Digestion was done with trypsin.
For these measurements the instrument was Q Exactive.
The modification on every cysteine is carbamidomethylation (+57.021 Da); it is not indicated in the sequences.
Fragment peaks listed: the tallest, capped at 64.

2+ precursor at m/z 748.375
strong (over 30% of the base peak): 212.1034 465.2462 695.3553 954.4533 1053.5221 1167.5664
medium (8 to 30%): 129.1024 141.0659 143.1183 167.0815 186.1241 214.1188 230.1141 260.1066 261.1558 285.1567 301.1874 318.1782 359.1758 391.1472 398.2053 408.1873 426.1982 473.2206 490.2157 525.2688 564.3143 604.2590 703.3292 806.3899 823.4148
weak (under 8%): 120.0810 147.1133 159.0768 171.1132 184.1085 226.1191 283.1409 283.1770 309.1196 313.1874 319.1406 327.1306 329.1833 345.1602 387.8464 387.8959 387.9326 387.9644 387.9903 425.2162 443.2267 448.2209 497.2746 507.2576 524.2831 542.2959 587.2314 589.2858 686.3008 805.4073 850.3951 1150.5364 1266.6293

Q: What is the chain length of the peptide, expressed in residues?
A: 14 residues long.

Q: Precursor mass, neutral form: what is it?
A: 1494.735 Da, from (m/z − 1.00728) × 2.

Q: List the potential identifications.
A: GTAVNVMQMVFGNK
Match confidence: 0.99

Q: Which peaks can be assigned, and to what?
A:
m/z 120.08: imm. F
m/z 129.10: y1-H2O
m/z 141.07: b2-H2O
m/z 143.12: internal AV-CO
m/z 147.11: y1
m/z 159.08: b2
m/z 171.11: internal AV
m/z 186.12: internal VN-CO
m/z 212.10: b3-H2O
m/z 214.12: internal VN
m/z 230.11: b3
m/z 260.11: internal MQ
m/z 261.16: y2
m/z 285.16: internal AVN
m/z 301.19: a4
m/z 313.19: internal VNV
m/z 318.18: y3
m/z 319.14: internal FGN
m/z 329.18: b4
m/z 345.16: internal NVM
m/z 359.18: internal VMQ
m/z 391.15: internal MQM
m/z 425.22: b5-H2O
m/z 426.20: b5-NH3
m/z 443.23: b5
m/z 448.22: y4-NH3
m/z 465.25: y4
m/z 473.22: internal NVMQ
m/z 490.22: internal VMQM
m/z 524.28: b6-H2O
m/z 525.27: b6-NH3
m/z 542.30: b6
m/z 564.31: y5
m/z 695.36: y6
m/z 806.39: y7-NH3
m/z 823.41: y7
m/z 954.45: y8
m/z 1053.52: y9
m/z 1150.54: y10-NH3
m/z 1167.57: y10
m/z 1266.63: y11

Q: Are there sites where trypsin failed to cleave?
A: The peptide contains none.